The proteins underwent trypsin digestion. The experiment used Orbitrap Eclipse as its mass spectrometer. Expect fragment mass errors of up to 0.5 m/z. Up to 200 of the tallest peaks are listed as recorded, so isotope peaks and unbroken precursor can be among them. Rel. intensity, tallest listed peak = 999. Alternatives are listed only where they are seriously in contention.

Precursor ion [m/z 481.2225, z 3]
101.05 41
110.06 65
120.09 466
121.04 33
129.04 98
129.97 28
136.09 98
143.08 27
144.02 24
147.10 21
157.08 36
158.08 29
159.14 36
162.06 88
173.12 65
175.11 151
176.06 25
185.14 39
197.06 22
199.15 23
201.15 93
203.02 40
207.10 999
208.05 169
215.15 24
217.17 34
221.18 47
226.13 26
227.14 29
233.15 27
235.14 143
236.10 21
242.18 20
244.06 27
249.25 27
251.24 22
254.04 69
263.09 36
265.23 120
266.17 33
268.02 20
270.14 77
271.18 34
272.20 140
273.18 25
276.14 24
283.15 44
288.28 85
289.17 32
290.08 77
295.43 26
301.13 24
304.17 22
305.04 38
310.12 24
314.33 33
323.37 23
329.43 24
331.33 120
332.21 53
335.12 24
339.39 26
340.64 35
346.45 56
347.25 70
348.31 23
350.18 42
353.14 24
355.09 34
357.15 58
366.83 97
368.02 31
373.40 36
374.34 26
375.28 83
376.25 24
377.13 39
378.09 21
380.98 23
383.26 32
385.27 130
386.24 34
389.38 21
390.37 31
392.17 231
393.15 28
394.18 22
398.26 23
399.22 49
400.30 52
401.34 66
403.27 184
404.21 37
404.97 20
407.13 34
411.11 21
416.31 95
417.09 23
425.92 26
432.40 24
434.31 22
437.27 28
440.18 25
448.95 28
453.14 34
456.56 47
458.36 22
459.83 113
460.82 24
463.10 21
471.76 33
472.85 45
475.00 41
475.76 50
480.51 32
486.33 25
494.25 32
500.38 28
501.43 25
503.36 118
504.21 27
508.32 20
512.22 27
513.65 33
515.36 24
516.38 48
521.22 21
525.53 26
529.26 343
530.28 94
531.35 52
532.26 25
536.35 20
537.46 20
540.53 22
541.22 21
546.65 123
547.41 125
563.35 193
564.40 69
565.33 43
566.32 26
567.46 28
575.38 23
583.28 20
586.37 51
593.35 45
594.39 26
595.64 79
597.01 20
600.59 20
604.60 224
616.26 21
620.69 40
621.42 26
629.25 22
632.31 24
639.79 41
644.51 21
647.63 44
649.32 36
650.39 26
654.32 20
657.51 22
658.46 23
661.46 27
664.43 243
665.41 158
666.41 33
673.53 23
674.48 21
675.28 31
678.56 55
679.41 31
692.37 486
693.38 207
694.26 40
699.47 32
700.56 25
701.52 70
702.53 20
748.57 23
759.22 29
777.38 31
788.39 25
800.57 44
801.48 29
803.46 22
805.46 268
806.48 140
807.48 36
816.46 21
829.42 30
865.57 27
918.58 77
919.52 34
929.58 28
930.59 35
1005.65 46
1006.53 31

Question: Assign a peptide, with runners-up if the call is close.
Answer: SFDSSLLYHGC[Carbamidomethyl]R [99%]

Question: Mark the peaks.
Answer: 110.06 (H immonium) | 120.09 (F immonium) | 136.09 (Y immonium) | 175.11 (y1) | 207.10 (a2) | 235.14 (b2) | 265.23 (y4++) | 350.18 (b3) | 366.83 (b7-H2O++) | 392.17 (y3) | 393.15 (y3 M+1) | 403.27 (y6++ or y10+++) | 459.83 (y7++) | 503.36 (y8++) | 529.26 (y4) | 530.28 (y4 M+1) | 546.65 (y9++) | 604.60 (y10++) | 692.37 (y5) | 693.38 (y5 M+1) | 805.46 (y6) | 806.48 (y6 M+1)

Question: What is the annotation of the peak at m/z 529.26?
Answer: The signal at m/z 529.26 corresponds to y4, namely the last 4 residues (HGCR), charge 1+.